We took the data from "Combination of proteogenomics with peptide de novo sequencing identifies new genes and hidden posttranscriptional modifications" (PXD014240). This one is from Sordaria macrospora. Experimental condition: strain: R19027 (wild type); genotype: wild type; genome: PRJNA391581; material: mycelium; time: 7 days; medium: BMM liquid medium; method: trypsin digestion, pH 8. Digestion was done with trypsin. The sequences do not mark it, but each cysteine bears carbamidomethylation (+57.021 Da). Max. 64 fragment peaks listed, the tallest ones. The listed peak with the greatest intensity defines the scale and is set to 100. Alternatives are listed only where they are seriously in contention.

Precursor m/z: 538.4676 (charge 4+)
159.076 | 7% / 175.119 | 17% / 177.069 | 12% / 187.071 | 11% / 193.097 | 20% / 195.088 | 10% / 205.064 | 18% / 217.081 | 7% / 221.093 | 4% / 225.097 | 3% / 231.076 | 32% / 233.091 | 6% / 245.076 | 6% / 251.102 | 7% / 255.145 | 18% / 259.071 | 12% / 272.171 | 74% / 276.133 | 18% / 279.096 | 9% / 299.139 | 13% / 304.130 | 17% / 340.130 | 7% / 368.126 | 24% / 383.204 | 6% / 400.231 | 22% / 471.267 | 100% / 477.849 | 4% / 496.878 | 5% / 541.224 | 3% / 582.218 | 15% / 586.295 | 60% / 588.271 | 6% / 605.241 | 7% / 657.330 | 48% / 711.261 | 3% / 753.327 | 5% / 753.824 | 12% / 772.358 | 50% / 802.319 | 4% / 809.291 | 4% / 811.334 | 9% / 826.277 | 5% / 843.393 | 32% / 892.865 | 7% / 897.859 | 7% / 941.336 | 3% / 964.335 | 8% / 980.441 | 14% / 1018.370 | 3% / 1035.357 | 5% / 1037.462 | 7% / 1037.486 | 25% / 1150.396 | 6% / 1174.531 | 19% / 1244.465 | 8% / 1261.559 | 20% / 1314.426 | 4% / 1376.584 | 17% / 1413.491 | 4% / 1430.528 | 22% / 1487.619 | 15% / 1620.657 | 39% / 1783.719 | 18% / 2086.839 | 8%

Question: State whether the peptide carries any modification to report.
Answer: Yes. Present: oxidation on M1.

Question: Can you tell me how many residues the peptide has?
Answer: Its length is 19 residues.

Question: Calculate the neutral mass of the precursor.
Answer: 2149.841 Da, which is the difference m/z − 1.00728 multiplied by 4.

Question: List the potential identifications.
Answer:
1) M(+15.99)GYYDEDSHGHADADAQPR 99%

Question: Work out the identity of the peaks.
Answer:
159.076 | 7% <internal AD-CO> / 175.119 | 17% <y1> / 177.069 | 12% <a2> / 187.071 | 11% <internal AD> / 193.097 | 20% <internal GY-CO> / 195.088 | 10% <internal HG> / 205.064 | 18% <b2> / 217.081 | 7% <internal DE-CO> / 221.093 | 4% <internal GY> / 225.097 | 3% <internal SH> / 231.076 | 32% <?> / 233.091 | 6% <?> / 245.076 | 6% <internal DE> / 251.102 | 7% <internal YD-CO> / 255.145 | 18% <y2-NH3> / 259.071 | 12% <?> / 272.171 | 74% <y2> / 276.133 | 18% <?> / 279.096 | 9% <internal YD> / 299.139 | 13% <?> / 304.130 | 17% <b3-CH4SO> / 340.130 | 7% <a3> / 368.126 | 24% <b3> / 383.204 | 6% <y3-NH3> / 400.231 | 22% <y3> / 471.267 | 100% <y4> / 477.849 | 4% <?> / 496.878 | 5% <?> / 541.224 | 3% <?> / 582.218 | 15% <b5-CH4SO> / 586.295 | 60% <y5> / 588.271 | 6% <?> / 605.241 | 7% <?> / 657.330 | 48% <y6> / 711.261 | 3% <b6-CH4SO> / 753.327 | 5% <y14^2> / 753.824 | 12% <?> / 772.358 | 50% <y7> / 802.319 | 4% <y15-NH3^2> / 809.291 | 4% <?> / 811.334 | 9% <?> / 826.277 | 5% <?> / 843.393 | 32% <y8> / 892.865 | 7% <?> / 897.859 | 7% <?> / 941.336 | 3% <?> / 964.335 | 8% <?> / 980.441 | 14% <y9> / 1018.370 | 3% <?> / 1035.357 | 5% <?> / 1037.462 | 7% <?> / 1037.486 | 25% <y10> / 1150.396 | 6% <?> / 1174.531 | 19% <y11> / 1244.465 | 8% <b11-CH4SO> / 1261.559 | 20% <y12> / 1314.426 | 4% <?> / 1376.584 | 17% <y13> / 1413.491 | 4% <?> / 1430.528 | 22% <b13-CH4SO> / 1487.619 | 15% <y14-H2O> / 1620.657 | 39% <y15> / 1783.719 | 18% <y16> / 2086.839 | 8% <?>

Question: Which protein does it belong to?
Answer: Translation elongation factor IF5A C-terminal domain-containing protein (SMACR_01601, A0A8S8ZZ67), residues 1 to 19.